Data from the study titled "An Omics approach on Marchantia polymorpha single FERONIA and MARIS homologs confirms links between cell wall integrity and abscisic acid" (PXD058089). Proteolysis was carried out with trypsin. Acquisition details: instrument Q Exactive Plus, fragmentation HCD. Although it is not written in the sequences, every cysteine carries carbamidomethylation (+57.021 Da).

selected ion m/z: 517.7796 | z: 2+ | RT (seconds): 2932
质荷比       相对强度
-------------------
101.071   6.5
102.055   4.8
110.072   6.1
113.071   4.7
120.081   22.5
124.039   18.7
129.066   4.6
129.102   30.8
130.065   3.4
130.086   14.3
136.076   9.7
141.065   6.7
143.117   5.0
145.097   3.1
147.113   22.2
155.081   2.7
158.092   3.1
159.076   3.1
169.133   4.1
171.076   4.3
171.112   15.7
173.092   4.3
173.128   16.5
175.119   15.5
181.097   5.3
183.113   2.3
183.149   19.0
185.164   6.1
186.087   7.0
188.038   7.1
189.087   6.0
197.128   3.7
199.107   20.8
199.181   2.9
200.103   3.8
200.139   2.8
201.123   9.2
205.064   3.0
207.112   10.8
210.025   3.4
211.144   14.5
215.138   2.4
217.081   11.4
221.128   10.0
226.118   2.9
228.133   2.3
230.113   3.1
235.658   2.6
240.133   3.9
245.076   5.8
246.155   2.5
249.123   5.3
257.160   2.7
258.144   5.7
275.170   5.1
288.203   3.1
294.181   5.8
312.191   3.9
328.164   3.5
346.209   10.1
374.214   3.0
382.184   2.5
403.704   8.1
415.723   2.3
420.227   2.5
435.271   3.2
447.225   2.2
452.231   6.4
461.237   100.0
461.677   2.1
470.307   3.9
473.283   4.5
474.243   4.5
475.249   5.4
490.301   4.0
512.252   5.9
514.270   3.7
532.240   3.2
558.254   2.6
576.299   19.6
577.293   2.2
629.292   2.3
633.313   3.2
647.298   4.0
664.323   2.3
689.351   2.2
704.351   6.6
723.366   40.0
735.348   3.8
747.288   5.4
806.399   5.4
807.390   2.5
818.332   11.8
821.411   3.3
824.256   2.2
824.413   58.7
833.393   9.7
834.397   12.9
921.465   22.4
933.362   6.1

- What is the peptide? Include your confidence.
  LPTFTEAQK
Confidence: 0.99

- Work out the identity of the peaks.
  immonium Q 101.071
immonium E 102.055
immonium F 120.081
y1-H2O 129.102
y1-NH3 130.086
y1 147.113
PT-CO internal 171.112
PT-H2O internal 181.097
a2 183.149
PT internal 199.107
AQ internal 200.103
b2 211.144
TF-CO internal 221.128
TF internal 249.123
y2-H2O 257.160
y2-NH3 258.144
y2 275.170
b3-H2O 294.181
b3 312.191
y3 346.209
y7-H2O++ 403.704
PTFT internal 447.225
y8-H2O++ 452.231
y8++ 461.237
y4 475.249
y5 576.299
PTFTEA internal 647.298
b6 689.351
y6 723.366
y7-H2O 806.399
y7-NH3 807.390
y7 824.413
y8 921.465

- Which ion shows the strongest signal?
  Ion: y8++. m/z: 461.237. Corresponds to the last 8 residues (PTFTEAQK), charge 2+.